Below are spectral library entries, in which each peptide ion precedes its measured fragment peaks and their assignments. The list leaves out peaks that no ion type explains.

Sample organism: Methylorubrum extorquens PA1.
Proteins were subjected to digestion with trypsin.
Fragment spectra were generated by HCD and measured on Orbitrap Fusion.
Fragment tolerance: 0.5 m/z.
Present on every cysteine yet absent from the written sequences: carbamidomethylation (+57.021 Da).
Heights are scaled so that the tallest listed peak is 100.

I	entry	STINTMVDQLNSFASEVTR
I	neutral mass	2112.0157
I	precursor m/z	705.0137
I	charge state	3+
M/Z       Abundance annotation
120.2     39.8      F immonium
175.2     26.9      y1
276.4     20.8      y2
284.2     32.1      b3-18
375.2     67.9      y3
504.3     26.5      y4
517.4     16.6      b5
591.4     94.4      y5
630.4     26.7      b6-18
662.3     100.0     y6
809.6     40.5      y7
810.5     21.4      y7 13C
844.5     17.8      b8-18
862.7     40.6      b8
869.9     31.8      b16^2
896.6     44.2      y8
897.4     29.0      y8 13C
1010.8    32.4      y9
How sure: 99%

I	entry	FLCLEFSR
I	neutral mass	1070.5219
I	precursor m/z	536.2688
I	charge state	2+
M/Z       Abundance annotation
175.1     12.7      y1
233.1     83.5      a2
261.0     16.3      b2
262.1     5.8       y2
403.2     10.0      b3-18
406.1     15.3      y6^2
409.2     24.4      y3
421.1     13.1      b3
520.3     3.6       y4-18
538.3     36.5      y4
539.3     4.6       y4 13C
651.3     42.3      y5
652.1     8.9       y5 13C
794.4     4.5       y6-17
811.4     100.0     y6
812.5     27.6      y6 13C
924.6     9.0       y7
How sure: 99%

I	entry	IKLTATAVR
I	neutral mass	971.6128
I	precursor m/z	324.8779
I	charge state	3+
M/Z       Abundance annotation
158.1     25.7      y1-17
175.2     100.0     y1
242.3     19.6      b2
257.2     15.4      y2-17
274.2     62.9      y2
345.2     89.1      y3
446.3     45.4      y4
447.3     12.0      y4 13C
456.3     10.0      b4
517.2     9.9       y5
618.4     19.2      y6
How sure: 99%